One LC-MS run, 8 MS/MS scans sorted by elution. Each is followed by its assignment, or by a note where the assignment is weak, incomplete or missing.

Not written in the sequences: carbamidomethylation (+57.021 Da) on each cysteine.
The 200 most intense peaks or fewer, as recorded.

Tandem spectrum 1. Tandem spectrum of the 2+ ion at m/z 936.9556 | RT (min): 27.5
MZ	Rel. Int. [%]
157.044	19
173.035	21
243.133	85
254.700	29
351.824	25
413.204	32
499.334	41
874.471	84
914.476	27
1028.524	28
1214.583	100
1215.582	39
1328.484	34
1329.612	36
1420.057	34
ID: IETSIDGENQEAWRPK 90%
Identified fragments: 914.476 (y7) | 1028.524 (y8) | 1214.583 (y10) | 1329.612 (y11) | 243.133 (b2) | 413.204 (b4-H2O) | 1215.582 (y10 13C)

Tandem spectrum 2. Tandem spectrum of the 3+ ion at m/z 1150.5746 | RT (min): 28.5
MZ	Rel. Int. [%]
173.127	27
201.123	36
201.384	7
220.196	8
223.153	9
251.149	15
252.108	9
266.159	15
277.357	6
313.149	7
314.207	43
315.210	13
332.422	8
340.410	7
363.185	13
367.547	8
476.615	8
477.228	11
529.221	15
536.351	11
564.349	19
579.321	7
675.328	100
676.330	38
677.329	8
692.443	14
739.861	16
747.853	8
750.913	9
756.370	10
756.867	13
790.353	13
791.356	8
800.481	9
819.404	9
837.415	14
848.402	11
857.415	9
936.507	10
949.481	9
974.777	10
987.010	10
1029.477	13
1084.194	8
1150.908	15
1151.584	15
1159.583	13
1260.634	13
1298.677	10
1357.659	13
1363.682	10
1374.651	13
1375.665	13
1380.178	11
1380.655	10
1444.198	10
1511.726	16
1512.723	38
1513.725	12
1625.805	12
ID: SILLHKEDNNQADYAIIHNTLQKDPTNSEK 90%
Identified fragments: 363.185 (y3) | 477.228 (y4) | 675.328 (y6) | 790.353 (y7) | 1159.583 (y10) | 1260.634 (y11) | 1511.726 (y13) | 756.370 (y13^2) | 201.123 (b2) | 314.207 (b3) | 564.349 (b5) | 692.443 (b6) | 936.507 (b8) | 1363.682 (b12) | 739.861 (b13^2) | 1029.477 (y9-NH3) | 1357.659 (y12-NH3) | 747.853 (y13-NH3^2) | 848.402 (b15-NH3^2) | 173.127 (a2) | 536.351 (a5) | 223.153 (int(LH-CO)) | 251.149 (int(LH)) | 252.108 (int(HN)) | 266.159 (int(HK)) | 313.149 (int(PTN)) | 529.221 (int(PTNSE)) | 315.210 (b3 13C) | 676.330 (y6 13C) | 677.329 (y6 13C2) | 756.867 (y13^2 13C) | 791.356 (y7 13C)

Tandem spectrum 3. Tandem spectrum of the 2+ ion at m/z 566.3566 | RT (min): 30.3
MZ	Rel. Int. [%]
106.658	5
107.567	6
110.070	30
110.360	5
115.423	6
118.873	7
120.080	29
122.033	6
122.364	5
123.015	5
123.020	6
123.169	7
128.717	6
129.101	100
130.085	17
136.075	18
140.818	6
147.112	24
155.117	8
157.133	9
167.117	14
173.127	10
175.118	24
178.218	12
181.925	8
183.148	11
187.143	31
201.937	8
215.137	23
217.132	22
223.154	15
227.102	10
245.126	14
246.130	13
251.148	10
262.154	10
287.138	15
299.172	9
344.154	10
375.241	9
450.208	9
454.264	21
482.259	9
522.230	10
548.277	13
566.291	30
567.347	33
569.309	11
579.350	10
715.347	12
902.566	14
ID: KTPIIFLTAK 90%
Identified fragments: 147.112 (y1) | 579.350 (y5) | 902.566 (y8) | 129.101 (y1-H2O) | 130.085 (y1-NH3) | 120.080 (F immonium)

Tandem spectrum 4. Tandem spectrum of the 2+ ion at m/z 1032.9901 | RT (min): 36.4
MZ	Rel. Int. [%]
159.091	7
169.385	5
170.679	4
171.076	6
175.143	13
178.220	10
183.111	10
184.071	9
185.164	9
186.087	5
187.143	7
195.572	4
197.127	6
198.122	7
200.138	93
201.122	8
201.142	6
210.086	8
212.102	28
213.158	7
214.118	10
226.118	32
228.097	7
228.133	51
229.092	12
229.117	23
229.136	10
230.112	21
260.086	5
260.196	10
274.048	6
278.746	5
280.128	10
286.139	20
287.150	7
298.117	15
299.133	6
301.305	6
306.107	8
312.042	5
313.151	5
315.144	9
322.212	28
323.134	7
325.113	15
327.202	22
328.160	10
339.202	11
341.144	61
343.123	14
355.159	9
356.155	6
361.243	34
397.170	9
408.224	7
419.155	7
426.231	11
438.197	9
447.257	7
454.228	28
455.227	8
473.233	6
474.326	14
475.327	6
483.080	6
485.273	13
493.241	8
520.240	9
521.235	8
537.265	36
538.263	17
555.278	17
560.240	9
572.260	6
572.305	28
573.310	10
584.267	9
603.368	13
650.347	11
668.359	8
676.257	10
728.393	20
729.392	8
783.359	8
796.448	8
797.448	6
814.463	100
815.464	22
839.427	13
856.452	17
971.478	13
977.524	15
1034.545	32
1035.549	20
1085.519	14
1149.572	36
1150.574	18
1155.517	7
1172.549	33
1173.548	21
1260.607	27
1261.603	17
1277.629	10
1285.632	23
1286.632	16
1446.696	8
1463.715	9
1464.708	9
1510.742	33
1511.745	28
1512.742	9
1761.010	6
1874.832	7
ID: LDGSTQWQDGYPNELTIK 99%
Identified fragments: 260.196 (y2) | 361.243 (y3) | 474.326 (y4) | 603.368 (y5) | 814.463 (y7) | 977.524 (y8) | 1149.572 (y10) | 1277.629 (y11) | 1463.715 (y12) | 229.117 (b2) | 286.139 (b3) | 796.448 (y7-H2O) | 1260.607 (y11-NH3) | 355.159 (b4-H2O) | 584.267 (b6-H2O) | 201.122 (a2) | 260.086 (int(DGS)) | 323.134 (int(PNE-H2O)) | 341.144 (int(PNE)) | 454.228 (int(PNEL)) | 555.278 (int(PNELT)) | 668.359 (int(PNELTI)) | 159.091 (W immonium) | 455.227 (int(PNEL) 13C) | 475.327 (y4 13C) | 797.448 (y7-H2O 13C) | 815.464 (y7 13C) | 1150.574 (y10 13C) | 1261.603 (y11-NH3 13C) | 1464.708 (y12 13C)

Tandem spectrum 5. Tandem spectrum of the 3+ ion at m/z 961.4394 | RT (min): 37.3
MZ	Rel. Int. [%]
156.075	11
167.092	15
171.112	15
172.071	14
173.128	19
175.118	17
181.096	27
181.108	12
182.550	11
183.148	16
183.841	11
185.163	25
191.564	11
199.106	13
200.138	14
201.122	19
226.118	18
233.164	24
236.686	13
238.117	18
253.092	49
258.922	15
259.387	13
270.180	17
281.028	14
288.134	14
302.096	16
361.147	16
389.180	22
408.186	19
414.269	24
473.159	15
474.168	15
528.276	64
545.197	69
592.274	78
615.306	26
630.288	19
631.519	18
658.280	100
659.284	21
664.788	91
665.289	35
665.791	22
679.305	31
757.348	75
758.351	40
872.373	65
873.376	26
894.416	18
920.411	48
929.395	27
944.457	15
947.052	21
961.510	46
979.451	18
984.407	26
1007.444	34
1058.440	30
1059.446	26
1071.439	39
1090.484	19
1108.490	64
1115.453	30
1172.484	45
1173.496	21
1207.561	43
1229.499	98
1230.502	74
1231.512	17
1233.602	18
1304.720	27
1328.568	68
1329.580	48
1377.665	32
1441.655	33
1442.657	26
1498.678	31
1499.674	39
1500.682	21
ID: HDYEIVDGEGNVIGIVTSGTM(ox)SPSM(ox)NK 99%
Identified fragments: 408.186 (y3) | 592.274 (y5) | 679.305 (y6) | 984.407 (y9) | 1071.439 (y10) | 1172.484 (y11) | 253.092 (b2) | 545.197 (b4) | 658.280 (b5) | 757.348 (b6) | 872.373 (b7) | 929.395 (b8) | 1058.440 (b9) | 1115.453 (b10) | 1229.499 (b11) | 1328.568 (b12) | 664.788 (b12^2) | 1441.655 (b13) | 1498.678 (b14) | 528.276 (y5-CH4SO) | 615.306 (y6-CH4SO) | 920.411 (y9-CH4SO) | 1007.444 (y10-CH4SO) | 1108.490 (y11-CH4SO) | 1207.561 (y12-CH4SO) | 1377.665 (y14-CH4SO) | 630.288 (a5) | 171.112 (int(IG)) | 172.071 (int(GN)) | 173.128 (int(VT-CO)) | 201.122 (int(VT)) | 270.180 (int(VIG)) | 302.096 (int(DGE)) | 659.284 (b5 13C) | 665.289 (b12^2 13C) | 665.791 (b12^2 13C2) | 758.351 (b6 13C) | 873.376 (b7 13C) | 1059.446 (b9 13C) | 1173.496 (y11 13C) | 1230.502 (b11 13C) | 1231.512 (b11 13C2) | 1329.580 (b12 13C) | 1442.657 (b13 13C) | 1499.674 (b14 13C) | 1500.682 (b14 13C2)

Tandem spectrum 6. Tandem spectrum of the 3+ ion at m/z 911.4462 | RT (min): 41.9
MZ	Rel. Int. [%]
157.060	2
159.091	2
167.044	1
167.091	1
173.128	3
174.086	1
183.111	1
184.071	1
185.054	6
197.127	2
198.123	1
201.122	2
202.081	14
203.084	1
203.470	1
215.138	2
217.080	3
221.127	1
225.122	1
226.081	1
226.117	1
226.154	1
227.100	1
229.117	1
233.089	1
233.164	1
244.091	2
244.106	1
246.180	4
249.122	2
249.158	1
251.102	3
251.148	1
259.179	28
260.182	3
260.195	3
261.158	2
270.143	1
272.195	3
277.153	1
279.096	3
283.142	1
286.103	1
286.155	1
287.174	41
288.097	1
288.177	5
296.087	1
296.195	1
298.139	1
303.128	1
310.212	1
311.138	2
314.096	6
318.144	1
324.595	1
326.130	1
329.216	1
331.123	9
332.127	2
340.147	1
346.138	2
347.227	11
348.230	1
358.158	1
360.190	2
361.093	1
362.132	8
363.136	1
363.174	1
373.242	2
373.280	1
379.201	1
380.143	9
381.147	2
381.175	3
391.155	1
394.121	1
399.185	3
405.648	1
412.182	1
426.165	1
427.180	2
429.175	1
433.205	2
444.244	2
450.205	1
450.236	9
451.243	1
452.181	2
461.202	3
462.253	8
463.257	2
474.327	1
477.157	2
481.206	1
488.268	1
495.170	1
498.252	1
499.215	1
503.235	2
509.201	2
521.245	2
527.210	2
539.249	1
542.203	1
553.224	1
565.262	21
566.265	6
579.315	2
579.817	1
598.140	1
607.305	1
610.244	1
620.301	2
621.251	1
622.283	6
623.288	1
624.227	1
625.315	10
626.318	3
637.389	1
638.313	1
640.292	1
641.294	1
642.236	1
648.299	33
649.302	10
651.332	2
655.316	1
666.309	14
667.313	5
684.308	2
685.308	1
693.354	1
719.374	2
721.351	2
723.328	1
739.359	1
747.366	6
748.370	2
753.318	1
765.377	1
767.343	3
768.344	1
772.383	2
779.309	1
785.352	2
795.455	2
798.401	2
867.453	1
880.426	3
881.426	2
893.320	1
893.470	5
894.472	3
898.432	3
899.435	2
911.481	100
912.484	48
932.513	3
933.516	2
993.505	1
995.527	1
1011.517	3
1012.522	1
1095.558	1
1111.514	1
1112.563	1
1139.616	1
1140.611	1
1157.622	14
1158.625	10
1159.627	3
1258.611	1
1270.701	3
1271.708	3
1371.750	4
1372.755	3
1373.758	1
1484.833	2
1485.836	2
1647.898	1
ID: SNELDYDTFYLTLPQHSAYTILK 90%
Identified fragments: 260.195 (y2) | 373.280 (y3) | 474.327 (y4) | 637.389 (y5) | 795.455 (y7) | 932.513 (y8) | 1157.622 (y10) | 579.315 (y10^2) | 1270.701 (y11) | 1371.750 (y12) | 1484.833 (y13) | 1647.898 (y14) | 202.081 (b2) | 331.123 (b3) | 1139.616 (y10-H2O) | 184.071 (b2-H2O) | 185.054 (b2-NH3) | 314.096 (b3-NH3) | 427.180 (b4-NH3) | 542.203 (b5-NH3) | 174.086 (a2) | 303.128 (a3) | 203.084 (b2 13C) | 332.127 (b3 13C) | 579.817 (y10^2 13C) | 933.516 (y8 13C) | 1140.611 (y10-H2O 13C) | 1158.625 (y10 13C) | 1159.627 (y10 13C2) | 1271.708 (y11 13C) | 1372.755 (y12 13C) | 1373.758 (y12 13C2) | 1485.836 (y13 13C)

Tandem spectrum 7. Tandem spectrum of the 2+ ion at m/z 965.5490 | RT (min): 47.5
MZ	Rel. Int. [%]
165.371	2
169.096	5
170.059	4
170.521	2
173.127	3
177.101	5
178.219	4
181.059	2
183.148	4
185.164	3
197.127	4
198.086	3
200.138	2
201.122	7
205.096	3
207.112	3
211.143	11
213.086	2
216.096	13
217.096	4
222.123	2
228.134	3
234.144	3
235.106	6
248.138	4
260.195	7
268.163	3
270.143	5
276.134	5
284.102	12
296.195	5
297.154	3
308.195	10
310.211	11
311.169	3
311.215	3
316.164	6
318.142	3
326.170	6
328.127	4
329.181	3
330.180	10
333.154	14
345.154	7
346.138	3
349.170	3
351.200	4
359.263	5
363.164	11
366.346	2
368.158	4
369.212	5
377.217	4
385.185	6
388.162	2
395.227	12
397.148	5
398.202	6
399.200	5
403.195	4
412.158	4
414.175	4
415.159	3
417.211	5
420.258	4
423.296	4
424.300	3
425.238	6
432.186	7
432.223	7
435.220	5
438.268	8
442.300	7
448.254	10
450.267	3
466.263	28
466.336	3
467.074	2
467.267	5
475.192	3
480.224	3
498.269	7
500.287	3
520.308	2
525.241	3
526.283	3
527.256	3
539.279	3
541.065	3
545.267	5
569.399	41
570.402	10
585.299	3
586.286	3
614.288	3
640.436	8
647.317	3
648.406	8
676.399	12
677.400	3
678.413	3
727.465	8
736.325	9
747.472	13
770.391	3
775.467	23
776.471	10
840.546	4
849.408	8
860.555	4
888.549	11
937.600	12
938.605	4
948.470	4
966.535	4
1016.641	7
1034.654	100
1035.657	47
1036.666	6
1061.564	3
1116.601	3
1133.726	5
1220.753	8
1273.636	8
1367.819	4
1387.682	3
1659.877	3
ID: FSLSQFSVPPLSAPLVLK 99%
Identified fragments: 260.195 (y2) | 359.263 (y3) | 569.399 (y5) | 640.436 (y6) | 727.465 (y7) | 840.546 (y8) | 937.600 (y9) | 1034.654 (y10) | 1133.726 (y11) | 1220.753 (y12) | 1367.819 (y13) | 235.106 (b2) | 435.220 (b4) | 1016.641 (y10-H2O) | 217.096 (b2-H2O) | 330.180 (b3-H2O) | 417.211 (b4-H2O) | 545.267 (b5-H2O) | 1273.636 (b12-NH3) | 207.112 (a2) | 308.195 (int(PPL)) | 310.211 (int(PLV)) | 311.169 (int(LSQ-H2O)) | 329.181 (int(LSQ)) | 345.154 (int(SQF-H2O)) | 363.164 (int(SQF)) | 369.212 (int(PLSA)) | 395.227 (int(PPLS)) | 423.296 (int(PLVL)) | 466.263 (int(PPLSA)) | 311.215 (int(PLV) 13C) | 467.267 (int(PPLSA) 13C) | 570.402 (y5 13C) | 938.605 (y9 13C) | 1035.657 (y10 13C) | 1036.666 (y10 13C2)

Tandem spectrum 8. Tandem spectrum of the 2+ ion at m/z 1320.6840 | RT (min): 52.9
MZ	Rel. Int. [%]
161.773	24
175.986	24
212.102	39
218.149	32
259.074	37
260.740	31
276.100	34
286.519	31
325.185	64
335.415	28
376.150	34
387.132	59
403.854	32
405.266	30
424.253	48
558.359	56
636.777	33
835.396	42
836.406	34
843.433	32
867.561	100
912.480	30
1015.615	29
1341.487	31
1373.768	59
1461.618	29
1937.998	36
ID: AIVEM(ox)QFADFVSTGFNPIVNLLAK 60%
Identified fragments: 218.149 (y2) | 558.359 (y5) | 867.561 (y8) | 1373.768 (y13) | 835.396 (b7) | 325.185 (int(NPI)) | 376.150 (int(VEM(ox))) | 424.253 (int(NPIV)) | 836.406 (b7 13C)

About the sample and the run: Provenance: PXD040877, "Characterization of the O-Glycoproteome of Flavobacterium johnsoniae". Sample from Flavobacterium johnsoniae UW101. Sample conditions: strain: UW101; material: soluble fraction; extract: SDS-PAGE gel bands, trypsin digest. Cleaved with trypsin. Mass spectrometer: Orbitrap Fusion Lumos.